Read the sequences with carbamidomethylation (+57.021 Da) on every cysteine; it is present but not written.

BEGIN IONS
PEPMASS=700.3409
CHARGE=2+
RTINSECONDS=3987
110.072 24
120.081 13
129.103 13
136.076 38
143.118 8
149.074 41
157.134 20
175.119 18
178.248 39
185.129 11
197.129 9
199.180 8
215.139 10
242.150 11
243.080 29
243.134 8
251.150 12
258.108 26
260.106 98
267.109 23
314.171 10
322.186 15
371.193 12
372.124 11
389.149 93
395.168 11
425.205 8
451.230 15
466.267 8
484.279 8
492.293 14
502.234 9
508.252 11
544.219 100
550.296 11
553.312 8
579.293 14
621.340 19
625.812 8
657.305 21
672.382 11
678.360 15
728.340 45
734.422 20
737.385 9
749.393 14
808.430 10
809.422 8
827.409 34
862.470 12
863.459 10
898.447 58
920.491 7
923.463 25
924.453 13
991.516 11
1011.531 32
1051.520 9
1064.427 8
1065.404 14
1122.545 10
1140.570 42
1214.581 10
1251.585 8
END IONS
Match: MQEIAVAIHEGAM (prob. 99%)
Mods: none | Formula: C59H98N16O19S2 | Calculated mass: 1398.6636 Da | Share of listed intensity explained: 61% | Backbone bonds with an ion: 8 of 12 | From protein: Putative K(+)-stimulated pyrophosphate-energized sodium pump 1 (hppA1, Q2RIS7) | Position in protein: 33-45 | Taxon: Moorella thermoacetica | Order not fixed by the main ion series: M1-Q2, H9-A12
Assignments:
- 110.07: imm H
- 157.13: internal IA-CO
- 185.13: internal IA
- 215.14: internal EI-CO
- 242.15: internal AVA
- 243.08: b(2)-NH3
- 243.13: internal EI
- 251.15: internal IH
- 258.11: internal QE
- 260.11: b(2)
- 267.11: internal HE
- 314.17: internal EIA
- 322.19: internal AIH
- 371.19: internal QEI
- 372.12: b(3)-NH3
- 389.15: b(3)
- 395.17: internal HEGA
- 451.23: internal AIHE
- 502.23: b(4)
- 544.22: y(5)
- 625.81: b(12) 2+
- 657.31: y(6)
- 728.34: y(7)
- 827.41: y(8)
- 898.45: y(9)
- 1011.53: y(10)
- 1140.57: y(11)

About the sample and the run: The origin of the sample is Moorella thermoacetica ATCC 39073. Digest: trypsin. Mass spectrometer Orbitrap Fusion Lumos, fragmentation HCD.